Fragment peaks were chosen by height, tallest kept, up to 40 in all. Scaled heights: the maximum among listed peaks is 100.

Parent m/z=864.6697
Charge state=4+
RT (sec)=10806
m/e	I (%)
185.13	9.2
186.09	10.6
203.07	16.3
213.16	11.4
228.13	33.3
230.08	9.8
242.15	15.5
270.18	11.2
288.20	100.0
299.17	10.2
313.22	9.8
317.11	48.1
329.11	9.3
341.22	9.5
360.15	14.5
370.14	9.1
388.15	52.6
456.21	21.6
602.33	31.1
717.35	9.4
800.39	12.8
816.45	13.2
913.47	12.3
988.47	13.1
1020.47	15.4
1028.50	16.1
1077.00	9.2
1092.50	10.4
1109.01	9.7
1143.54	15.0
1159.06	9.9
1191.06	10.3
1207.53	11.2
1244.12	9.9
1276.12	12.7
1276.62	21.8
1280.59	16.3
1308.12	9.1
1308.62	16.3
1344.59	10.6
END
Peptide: SDNALGVALGIEVLHNFTLM[+15.9949]HDDIM[+15.9949]DQADLR
Est. probability: 90%
Modifications: oxidation on M20 and oxidation on M25
Molecular formula: C147H235N41O51S2
Theoretical neutral mass: 3454.6497 Da
Mass error: -0.0 ppm
Matched intensity: 82%
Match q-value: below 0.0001
Protein: Isoprenyl synthetase (CT0256, Q8KFR6)
Species: Chlorobaculum tepidum
Peak assignments:
m/z 288.20: y2
m/z 602.33: y5
m/z 717.35: y6
m/z 1092.50: y9
m/z 1207.53: y10
m/z 1344.59: y11
m/z 1109.01: y18++
m/z 1308.12: y22++
m/z 203.07: b2
m/z 317.11: b3
m/z 388.15: b4
m/z 800.39: y7-CH4SO
m/z 913.47: y8-CH4SO
m/z 1028.50: y9-CH4SO
m/z 1280.59: y11-CH4SO
m/z 1077.00: y18-CH4SO++
m/z 1276.12: y22-CH4SO++
m/z 370.14: b4-H2O
m/z 360.15: a4
m/z 185.13: int AL
m/z 186.09: int NA
m/z 213.16: int VL
m/z 228.13: int GVA
m/z 230.08: int DN
m/z 242.15: int ALG
m/z 270.18: int LGV
m/z 299.17: int NAL
m/z 341.22: int ALGV
m/z 1276.62: y22-CH4SO++ isotope
m/z 1308.62: y22++ isotope

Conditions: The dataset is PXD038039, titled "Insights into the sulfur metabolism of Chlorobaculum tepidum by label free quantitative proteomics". The biological source of the sample is Chlorobaculum tepidum TLS. Lysis in S-TRAP buffer, TCEP/IAA, S-TRAP digestion, C18 desalting; nanoLC (C18, 45 min gradient for globules, 180 min for cells) on Orbitrap Fusion Lumos, DDA, HCD. Sample conditions: material: whole cell lysate; time: 20 hours post incubation. Digestion was done with trypsin. These are HCD spectra.